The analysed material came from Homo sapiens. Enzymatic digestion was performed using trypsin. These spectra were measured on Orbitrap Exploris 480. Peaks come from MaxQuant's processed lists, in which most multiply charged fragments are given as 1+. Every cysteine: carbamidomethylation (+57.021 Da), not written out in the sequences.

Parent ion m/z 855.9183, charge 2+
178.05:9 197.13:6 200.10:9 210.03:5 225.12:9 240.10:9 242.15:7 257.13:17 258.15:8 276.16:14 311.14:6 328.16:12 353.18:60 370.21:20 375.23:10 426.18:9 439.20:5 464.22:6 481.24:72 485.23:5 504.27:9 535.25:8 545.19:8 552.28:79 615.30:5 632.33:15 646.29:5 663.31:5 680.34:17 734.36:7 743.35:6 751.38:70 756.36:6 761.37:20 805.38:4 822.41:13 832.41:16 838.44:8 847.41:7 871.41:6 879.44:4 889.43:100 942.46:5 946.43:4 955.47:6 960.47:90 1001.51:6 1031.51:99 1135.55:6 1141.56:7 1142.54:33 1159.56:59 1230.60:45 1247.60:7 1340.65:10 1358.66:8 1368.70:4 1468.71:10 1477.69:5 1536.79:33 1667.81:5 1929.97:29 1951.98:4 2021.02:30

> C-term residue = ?
K = lysine.

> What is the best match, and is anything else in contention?
(-17.03)-QLQQAQAAGAEQEVEK [firm]

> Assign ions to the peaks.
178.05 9 ?
197.13 6 a2
200.10 9 int QA
210.03 5 ?
225.12 9 b2
240.10 9 ?
242.15 7 int LQ
257.13 17 int QQ
258.15 8 y2-H2O
276.16 14 y2
311.14 6 ?
328.16 12 int QQA
353.18 60 b3
370.21 20 int LQQ
375.23 10 y3
426.18 9 ?
439.20 5 ?
464.22 6 b4-NH3
481.24 72 b4
485.23 5 ?
504.27 9 y4
535.25 8 b5-NH3
545.19 8 ?
552.28 79 b5
615.30 5 y5-NH3
632.33 15 y5
646.29 5 ?
663.31 5 b6-NH3
680.34 17 b6
734.36 7 b7-NH3
743.35 6 ?
751.38 70 b7
756.36 6 ?
761.37 20 y6
805.38 4 b8-NH3
822.41 13 b8
832.41 16 y7
838.44 8 ?
847.41 7 p-NH3^2
871.41 6 y8-H2O
879.44 4 b9
889.43 100 y8
942.46 5 y9-H2O
946.43 4 ?
955.47 6 ?
960.47 90 y9
1001.51 6 ?
1031.51 99 y10
1135.55 6 ?
1141.56 7 y11-H2O
1142.54 33 y11-NH3
1159.56 59 y11
1230.60 45 y12
1247.60 7 ?
1340.65 10 y13-H2O
1358.66 8 y13
1368.70 4 ?
1468.71 10 y14-H2O
1477.69 5 ?
1536.79 33 ?
1667.81 5 ?
1929.97 29 ?
1951.98 4 ?
2021.02 30 ?

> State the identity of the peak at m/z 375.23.
You are looking at y3 at m/z 375.23, which corresponds to the last 3 residues (VEK), charge 1+.

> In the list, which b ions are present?
b2, b3, b4, b5, b6, b7, b8 and b9.

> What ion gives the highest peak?
At m/z 889.43 the ion is y8, which denotes the last 8 residues (GAEQEVEK), charge 1+.

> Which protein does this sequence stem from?
Flap endonuclease 1 (FEN1, P39748), residues 110 to 125.